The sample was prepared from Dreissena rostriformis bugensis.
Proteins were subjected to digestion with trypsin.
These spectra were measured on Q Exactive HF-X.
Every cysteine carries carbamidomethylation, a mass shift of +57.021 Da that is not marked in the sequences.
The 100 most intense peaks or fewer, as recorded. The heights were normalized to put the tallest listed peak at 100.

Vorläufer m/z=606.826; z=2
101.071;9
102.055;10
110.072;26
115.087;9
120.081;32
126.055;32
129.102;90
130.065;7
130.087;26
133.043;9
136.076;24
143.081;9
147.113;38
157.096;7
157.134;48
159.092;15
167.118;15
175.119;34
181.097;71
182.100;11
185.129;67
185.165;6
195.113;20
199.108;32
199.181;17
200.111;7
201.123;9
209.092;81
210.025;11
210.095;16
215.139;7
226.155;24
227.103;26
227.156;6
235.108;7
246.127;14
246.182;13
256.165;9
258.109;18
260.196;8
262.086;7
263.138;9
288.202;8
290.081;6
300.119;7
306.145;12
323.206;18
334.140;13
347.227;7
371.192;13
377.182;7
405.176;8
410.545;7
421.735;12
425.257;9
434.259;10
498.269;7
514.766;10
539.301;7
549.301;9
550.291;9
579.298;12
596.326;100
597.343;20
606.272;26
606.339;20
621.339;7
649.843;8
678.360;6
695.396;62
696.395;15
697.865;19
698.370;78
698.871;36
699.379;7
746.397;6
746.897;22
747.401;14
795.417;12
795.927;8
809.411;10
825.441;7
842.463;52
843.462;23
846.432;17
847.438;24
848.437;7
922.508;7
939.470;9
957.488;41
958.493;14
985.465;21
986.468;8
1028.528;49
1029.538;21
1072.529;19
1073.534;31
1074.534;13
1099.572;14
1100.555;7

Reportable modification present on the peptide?
The answer is no.

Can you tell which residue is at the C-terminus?
Arginine, i.e. R.

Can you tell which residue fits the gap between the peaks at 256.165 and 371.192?
That is a gap of 115.027, so it matches aspartate (D) (residue mass 115.027).

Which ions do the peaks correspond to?
175.119	y1 +R
288.202	y2 +I
425.257	y3 +H
539.301	y4 +N
596.326	y5 +G
695.396	y6 +V
842.463	y7 +F
421.735	y7^2
957.488	y8 +D
1028.528	y9 +A
514.766	y9^2
1099.572	y10 +A
550.291	y10^2
185.129	b2 +LA
256.165	b3 +A
371.192	b4 +D
579.298	y5-NH3
825.441	y7-NH3
939.470	y8-H2O
167.118	b2-H2O
157.134	a2
258.109	AAD internal
334.140	ADF internal
405.176	AADF internal
110.072	imm. H
120.081	imm. F
696.395	y6+i
843.462	y7+i
958.493	y8+i
1029.538	y9+i

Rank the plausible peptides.
1) LAADFVGNHIR	99%